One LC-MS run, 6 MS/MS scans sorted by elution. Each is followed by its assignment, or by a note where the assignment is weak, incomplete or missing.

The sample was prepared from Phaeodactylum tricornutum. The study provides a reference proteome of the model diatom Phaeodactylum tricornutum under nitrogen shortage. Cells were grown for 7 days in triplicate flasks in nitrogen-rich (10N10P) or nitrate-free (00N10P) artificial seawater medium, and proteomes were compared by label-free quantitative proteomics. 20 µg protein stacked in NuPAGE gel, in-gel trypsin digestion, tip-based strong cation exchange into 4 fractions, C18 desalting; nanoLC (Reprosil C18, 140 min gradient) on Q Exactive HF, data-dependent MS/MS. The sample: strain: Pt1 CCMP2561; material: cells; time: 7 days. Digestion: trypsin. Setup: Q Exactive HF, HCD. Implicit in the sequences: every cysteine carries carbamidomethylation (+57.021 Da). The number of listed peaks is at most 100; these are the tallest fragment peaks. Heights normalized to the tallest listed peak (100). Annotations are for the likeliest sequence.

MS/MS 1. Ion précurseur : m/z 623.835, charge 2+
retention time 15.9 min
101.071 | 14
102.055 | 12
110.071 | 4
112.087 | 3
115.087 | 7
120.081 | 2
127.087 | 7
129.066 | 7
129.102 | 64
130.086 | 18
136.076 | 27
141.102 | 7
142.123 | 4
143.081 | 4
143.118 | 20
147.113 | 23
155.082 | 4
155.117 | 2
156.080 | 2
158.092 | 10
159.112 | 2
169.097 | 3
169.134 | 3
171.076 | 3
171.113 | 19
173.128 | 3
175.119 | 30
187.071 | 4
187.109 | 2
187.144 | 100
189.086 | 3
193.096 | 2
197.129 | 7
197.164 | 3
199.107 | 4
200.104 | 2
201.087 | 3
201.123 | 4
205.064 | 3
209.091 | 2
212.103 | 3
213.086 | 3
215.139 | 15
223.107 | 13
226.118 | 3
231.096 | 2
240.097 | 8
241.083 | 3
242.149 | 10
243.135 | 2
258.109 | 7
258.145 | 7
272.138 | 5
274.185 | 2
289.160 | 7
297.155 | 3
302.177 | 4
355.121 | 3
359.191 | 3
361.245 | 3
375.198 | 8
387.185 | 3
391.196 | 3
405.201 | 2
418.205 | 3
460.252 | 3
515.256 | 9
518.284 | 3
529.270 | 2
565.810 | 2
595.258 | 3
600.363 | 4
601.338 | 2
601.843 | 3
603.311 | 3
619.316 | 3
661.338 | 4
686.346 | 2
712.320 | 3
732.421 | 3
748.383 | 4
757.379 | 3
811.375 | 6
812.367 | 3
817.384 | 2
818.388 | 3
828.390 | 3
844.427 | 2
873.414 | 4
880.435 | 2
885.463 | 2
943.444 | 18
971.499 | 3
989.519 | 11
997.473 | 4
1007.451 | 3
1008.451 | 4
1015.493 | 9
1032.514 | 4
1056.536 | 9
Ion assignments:
y1-H2O: 129.10
y1: 147.11
y1-NH3: 130.09
imm Q: 101.07
imm E: 102.06
y8: 989.52
b4: 515.26
b2: 258.15
y5-NH3: 600.36
y3: 361.25
y6: 732.42
b3: 387.19
a3: 359.19
y8-H2O: 971.50
Proposed sequence: (carb)-TIEQDQKTIK
Assignment confidence: outside chance, 35%

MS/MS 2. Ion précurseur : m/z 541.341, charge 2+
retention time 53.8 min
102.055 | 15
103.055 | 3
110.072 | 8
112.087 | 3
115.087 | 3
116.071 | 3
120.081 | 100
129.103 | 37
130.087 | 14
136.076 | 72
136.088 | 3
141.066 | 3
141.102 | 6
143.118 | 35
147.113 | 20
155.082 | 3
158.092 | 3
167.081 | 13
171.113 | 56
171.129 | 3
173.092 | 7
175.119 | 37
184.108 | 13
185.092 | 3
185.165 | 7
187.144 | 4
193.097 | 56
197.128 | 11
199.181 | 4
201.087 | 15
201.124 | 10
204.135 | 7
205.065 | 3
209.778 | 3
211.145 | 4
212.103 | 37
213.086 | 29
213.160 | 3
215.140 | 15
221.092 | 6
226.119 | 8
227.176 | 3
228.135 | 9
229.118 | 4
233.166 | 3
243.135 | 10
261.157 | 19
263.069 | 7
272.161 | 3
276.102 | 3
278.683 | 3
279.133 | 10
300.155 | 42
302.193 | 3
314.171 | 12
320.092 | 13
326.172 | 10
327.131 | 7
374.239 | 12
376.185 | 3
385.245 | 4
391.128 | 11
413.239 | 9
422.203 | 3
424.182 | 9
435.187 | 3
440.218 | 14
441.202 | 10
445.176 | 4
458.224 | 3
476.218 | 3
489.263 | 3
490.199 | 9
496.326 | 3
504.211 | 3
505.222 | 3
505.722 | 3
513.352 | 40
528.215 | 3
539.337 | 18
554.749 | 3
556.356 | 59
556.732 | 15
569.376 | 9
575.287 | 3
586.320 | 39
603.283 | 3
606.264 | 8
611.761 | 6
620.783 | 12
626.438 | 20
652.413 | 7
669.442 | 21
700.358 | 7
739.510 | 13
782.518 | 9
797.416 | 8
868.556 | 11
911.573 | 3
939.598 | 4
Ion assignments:
y4: 556.36
b2: 171.11
b3: 300.16
y1: 175.12
a2: 143.12
y5: 669.44
y4-NH3: 539.34
imm E: 102.06
int. AEI: 314.17
y6: 782.52
b4: 413.24
y5-NH3: 652.41
a4: 385.25
y4++: 278.68
y1-NH3: 158.09
imm R-NH3: 112.09
a3: 272.16
y7: 911.57
Proposed sequence: VAEIIPLK(carb)R
Assignment confidence: probable, 90%
Modified residues: carbamylation on K8
Bonds covered: 5 of 8
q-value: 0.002
Taxon: Phaeodactylum tricornutum

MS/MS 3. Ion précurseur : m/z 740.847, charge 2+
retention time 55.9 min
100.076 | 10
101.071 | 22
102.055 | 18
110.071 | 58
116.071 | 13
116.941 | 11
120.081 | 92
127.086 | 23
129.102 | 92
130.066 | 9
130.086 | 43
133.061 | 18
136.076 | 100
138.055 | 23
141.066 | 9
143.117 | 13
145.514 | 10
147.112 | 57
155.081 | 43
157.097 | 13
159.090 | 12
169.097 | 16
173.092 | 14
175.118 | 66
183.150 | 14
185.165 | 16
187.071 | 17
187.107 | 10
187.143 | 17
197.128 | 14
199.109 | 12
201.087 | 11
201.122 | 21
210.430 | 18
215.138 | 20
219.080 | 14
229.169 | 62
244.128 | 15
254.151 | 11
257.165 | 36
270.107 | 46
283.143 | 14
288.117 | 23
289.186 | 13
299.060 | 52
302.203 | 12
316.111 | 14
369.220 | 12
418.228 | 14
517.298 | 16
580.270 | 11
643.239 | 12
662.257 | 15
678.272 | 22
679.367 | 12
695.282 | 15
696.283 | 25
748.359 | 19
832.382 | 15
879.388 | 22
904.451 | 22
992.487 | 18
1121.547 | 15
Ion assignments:
y1-H2O: 129.10
y1: 147.11
b3-H2O: 270.11
y1-NH3: 130.09
b2-H2O: 155.08
b3: 288.12
y2-NH3: 201.12
y7: 748.36
y9: 992.49
imm E: 102.06
y5: 517.30
y10: 1121.55
b2: 173.09
int. DAE: 316.11
y4: 418.23
y3: 289.19
Proposed sequence: ATDAELMACVEAAK isolated at M+1
Assignment confidence: secure, 99%
Modified residues: only the fixed ones
Bonds covered: 9 of 13
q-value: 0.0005
Taxon: Phaeodactylum tricornutum

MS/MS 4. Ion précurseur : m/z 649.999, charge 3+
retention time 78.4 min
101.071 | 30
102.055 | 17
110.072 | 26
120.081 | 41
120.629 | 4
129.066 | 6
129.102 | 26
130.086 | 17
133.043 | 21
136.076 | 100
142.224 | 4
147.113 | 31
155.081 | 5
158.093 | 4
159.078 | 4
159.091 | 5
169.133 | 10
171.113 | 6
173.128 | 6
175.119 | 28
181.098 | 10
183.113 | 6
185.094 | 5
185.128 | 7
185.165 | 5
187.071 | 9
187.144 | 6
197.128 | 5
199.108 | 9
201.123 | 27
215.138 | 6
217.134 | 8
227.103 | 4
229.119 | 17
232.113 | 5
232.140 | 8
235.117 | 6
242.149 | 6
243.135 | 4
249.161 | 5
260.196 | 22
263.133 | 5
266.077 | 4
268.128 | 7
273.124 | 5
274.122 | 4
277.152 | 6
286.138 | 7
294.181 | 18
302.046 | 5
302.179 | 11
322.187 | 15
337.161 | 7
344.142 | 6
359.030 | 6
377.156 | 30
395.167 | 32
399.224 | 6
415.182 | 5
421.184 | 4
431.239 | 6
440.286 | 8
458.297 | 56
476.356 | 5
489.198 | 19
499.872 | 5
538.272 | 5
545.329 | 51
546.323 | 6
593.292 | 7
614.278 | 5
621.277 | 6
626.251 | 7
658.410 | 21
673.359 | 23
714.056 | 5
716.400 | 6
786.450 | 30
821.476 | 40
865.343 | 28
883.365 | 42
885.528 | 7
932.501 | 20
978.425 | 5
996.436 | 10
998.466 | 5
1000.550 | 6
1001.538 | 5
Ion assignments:
imm Y: 136.08
y4: 458.30
y5: 545.33
b7: 883.37
imm F: 120.08
y7: 821.48
b3: 395.17
y1: 147.11
imm Q: 101.07
b3-H2O: 377.16
b7-H2O: 865.34
int. LS: 201.12
y1-H2O: 129.10
imm H: 110.07
y2: 260.20
y6: 658.41
y8-NH3: 932.50
int. PFED: 489.20
y1-NH3: 130.09
int. DL: 229.12
a1: 102.06
int. PT-H2O: 181.10
b8: 996.44
int. PT: 199.11
y4-H2O: 440.29
int. SPT: 286.14
int. SPT-H2O: 268.13
b5-H2O: 621.28
int. LSPT: 399.22
int. YL: 277.15
int. PT-CO: 171.11
int. LQ: 242.15
int. TL: 215.14
int. TL-CO: 187.14
int. HP: 235.12
int. LS-CO: 173.13
int. LS-H2O: 183.11
b8-H2O: 978.43
int. SP: 185.09
int. TL-H2O: 197.13
int. YL-CO: 249.16
Proposed sequence: EQHPFEDLQYLSPTLK isolated at M+3
Assignment confidence: secure, 99%
Modified residues: none
Bonds covered: 9 of 15
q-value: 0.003
Taxon: Phaeodactylum tricornutum

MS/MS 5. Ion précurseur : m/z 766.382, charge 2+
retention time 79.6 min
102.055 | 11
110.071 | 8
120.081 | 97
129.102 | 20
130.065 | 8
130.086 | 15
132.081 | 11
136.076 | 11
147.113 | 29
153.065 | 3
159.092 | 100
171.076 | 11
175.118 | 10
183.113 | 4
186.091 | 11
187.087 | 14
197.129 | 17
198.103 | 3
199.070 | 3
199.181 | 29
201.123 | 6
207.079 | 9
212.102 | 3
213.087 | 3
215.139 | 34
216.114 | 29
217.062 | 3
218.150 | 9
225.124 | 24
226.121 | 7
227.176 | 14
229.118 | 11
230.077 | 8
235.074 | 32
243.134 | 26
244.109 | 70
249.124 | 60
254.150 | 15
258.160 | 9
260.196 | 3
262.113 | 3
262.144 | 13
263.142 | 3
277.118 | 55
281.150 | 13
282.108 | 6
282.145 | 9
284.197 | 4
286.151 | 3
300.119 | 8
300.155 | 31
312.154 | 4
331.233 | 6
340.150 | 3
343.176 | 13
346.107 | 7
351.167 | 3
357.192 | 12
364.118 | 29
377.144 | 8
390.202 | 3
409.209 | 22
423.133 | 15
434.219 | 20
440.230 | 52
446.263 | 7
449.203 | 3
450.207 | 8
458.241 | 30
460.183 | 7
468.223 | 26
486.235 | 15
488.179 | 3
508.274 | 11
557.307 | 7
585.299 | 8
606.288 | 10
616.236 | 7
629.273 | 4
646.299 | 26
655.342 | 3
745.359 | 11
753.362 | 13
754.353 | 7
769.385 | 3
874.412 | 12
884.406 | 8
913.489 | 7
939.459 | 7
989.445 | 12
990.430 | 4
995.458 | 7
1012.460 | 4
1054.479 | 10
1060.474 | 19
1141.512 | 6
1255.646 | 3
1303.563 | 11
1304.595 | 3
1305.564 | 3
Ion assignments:
imm W: 159.09
a2: 199.18
y5: 646.30
y3: 434.22
y9: 1060.47
b2: 227.18
y8: 989.45
y7: 874.41
imm E: 102.06
y6: 745.36
y11: 1303.56
y1: 175.12
b3: 284.20
y5-NH3: 629.27
Proposed sequence: LLGWADEVPDVCR isolated at M+2
Assignment confidence: probable, 95%
Modified residues: only the fixed ones
Bonds covered: 9 of 12
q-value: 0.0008
Taxon: Phaeodactylum tricornutum

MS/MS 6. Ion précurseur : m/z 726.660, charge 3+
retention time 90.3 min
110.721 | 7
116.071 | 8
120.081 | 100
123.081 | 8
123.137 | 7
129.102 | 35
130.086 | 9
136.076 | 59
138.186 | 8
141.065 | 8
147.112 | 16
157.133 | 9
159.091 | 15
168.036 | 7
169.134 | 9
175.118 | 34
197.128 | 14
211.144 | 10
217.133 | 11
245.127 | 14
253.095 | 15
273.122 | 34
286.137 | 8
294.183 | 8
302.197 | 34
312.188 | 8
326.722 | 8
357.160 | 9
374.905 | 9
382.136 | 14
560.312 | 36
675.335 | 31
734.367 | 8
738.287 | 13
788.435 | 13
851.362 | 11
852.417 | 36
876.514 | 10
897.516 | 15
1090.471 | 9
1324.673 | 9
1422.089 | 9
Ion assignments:
imm F: 120.08
y6: 560.31
y1: 175.12
y7: 675.34
b2: 253.10
y2-NH3: 245.13
b3: 382.14
b6: 738.29
y8: 788.44
b7: 851.36
int. PCV: 357.16
Proposed sequence: DHEPCVIFM(ox)DEIDAIGGSR isolated at M+1
Assignment confidence: probable, 90%
Modified residues: oxidation on M9
Bonds covered: 8 of 18
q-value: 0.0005
Taxon: Phaeodactylum tricornutum